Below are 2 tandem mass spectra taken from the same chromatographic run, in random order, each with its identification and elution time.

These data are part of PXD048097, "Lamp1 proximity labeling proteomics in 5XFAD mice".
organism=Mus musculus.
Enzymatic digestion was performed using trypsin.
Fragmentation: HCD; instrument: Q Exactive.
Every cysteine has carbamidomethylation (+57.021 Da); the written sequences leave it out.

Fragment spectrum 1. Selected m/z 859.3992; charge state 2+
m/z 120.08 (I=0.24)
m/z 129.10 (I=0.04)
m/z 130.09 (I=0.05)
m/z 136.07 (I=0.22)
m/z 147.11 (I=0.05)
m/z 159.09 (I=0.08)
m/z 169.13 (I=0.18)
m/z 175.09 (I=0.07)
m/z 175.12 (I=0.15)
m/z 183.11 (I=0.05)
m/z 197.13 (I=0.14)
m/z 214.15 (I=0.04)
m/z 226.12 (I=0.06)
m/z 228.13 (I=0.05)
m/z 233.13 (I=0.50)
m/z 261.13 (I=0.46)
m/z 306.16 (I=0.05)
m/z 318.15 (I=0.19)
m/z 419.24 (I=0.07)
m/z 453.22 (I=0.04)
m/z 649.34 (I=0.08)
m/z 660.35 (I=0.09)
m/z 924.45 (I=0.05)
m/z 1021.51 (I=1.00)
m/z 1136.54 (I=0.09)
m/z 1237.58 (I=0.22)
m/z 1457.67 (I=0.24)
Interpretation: M[+15.9949]LGYTDPQFTELMR (99%)
Interpreted peaks: 120.08: imm. F; 136.07: imm. Y; 175.12: y1; 197.13: b2-CH4SO; 226.12: PQ internal; 233.13: a2; 261.13: b2; 306.16: y2; 318.15: b3; 419.24: y3; 649.34: y5; 924.45: y7; 1021.51: y8; 1136.54: y9; 1237.58: y10; 1457.67: y12
Recorded at 129.0 min

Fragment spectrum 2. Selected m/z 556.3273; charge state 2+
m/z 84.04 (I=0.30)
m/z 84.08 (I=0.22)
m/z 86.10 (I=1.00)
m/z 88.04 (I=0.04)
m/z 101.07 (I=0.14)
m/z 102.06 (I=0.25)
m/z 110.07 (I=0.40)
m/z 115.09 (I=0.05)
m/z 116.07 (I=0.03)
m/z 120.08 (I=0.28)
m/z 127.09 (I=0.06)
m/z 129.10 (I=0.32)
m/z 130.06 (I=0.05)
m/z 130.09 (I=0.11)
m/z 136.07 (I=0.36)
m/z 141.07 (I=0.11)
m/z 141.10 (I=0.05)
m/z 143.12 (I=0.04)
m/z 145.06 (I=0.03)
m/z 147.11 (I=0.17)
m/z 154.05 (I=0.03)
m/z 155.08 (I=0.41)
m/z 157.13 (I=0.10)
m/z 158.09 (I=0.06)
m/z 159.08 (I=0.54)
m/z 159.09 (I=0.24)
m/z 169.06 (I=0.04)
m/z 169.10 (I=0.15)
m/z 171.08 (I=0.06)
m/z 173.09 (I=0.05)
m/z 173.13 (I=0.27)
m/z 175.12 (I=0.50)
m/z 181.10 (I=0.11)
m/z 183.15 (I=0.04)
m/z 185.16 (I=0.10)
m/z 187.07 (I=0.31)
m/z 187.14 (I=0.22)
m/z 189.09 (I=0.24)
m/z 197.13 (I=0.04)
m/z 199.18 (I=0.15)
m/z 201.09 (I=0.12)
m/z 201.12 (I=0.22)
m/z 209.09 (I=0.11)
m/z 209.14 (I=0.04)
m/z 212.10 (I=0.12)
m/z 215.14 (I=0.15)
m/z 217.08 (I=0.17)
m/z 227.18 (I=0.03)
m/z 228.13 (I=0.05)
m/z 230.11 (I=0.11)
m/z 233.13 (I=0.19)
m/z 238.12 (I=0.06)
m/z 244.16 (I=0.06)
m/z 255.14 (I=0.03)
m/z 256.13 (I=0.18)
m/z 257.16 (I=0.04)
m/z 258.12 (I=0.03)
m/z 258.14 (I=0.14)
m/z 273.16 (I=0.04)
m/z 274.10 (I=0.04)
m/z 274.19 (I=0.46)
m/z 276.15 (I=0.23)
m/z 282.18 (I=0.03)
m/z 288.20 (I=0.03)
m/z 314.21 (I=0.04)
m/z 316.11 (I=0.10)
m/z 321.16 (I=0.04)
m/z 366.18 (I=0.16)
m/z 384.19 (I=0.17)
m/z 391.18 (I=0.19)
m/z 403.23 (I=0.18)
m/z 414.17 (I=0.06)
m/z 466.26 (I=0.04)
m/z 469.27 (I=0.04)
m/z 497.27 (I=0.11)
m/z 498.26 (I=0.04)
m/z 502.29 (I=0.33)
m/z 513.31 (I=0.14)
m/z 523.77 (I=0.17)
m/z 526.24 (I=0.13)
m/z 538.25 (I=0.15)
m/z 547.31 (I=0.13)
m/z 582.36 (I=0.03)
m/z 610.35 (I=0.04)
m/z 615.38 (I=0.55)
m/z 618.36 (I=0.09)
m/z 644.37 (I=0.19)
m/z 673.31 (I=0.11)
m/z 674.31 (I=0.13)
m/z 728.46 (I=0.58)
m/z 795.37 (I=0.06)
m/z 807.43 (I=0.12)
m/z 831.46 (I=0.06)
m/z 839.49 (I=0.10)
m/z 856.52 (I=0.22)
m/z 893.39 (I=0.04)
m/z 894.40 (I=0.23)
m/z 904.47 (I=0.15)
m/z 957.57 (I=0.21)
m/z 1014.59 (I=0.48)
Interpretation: PGTQLLVEVR (99%)
Interpreted peaks: 84.04: imm. E-H2O; 86.10: imm. L/I; 101.07: imm. Q; 102.06: imm. E; 127.09: a2; 155.08: b2; 158.09: y1-NH3; 175.12: y1; 228.13: a3; 238.12: b3-H2O; 256.13: b3; 257.16: y2-NH3; 274.19: y2; 366.18: b4-H2O; 384.19: b4; 403.23: y3; 469.27: a5; 497.27: b5; 502.29: y4; 547.31: precursor-H2O++; 610.35: b6; 615.38: y5; 728.46: y6; 839.49: y7-NH3; 856.52: y7; 957.57: y8; 1014.59: y9
Recorded at 91.6 min